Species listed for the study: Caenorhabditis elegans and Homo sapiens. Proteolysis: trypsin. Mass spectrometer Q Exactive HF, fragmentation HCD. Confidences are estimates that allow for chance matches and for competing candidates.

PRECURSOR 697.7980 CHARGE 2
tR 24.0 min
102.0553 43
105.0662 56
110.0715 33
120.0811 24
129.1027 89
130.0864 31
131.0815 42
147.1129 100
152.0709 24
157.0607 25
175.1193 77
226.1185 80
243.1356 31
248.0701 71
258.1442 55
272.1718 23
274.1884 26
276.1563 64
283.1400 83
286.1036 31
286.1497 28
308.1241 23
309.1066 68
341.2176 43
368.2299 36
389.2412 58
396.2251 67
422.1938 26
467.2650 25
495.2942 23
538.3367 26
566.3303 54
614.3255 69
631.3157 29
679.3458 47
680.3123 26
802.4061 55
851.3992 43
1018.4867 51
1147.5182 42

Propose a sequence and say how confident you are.
SC[+57.0215]ESESTPNEVR (0.99)

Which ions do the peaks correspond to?
| m/z | ion |
|---|---|
| 175.1193 | y1 |
| 274.1884 | y2 |
| 614.3255 | y5 |
| 802.4061 | y7 |
| 1018.4867 | y9 |
| 1147.5182 | y10 |
| 248.0701 | b2 |
| 102.0553 | immonium E |

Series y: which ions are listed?
y1, y2, y5, y7, y9 and y10.

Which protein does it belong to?
VASt domain-containing protein (CELE_ZC328.3, H2L0J6, Caenorhabditis elegans), residues 494 to 505.

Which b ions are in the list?
b2.

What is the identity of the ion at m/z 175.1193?
m/z 175.1193 is due to y1, that is, the last residue (R), charge 1+.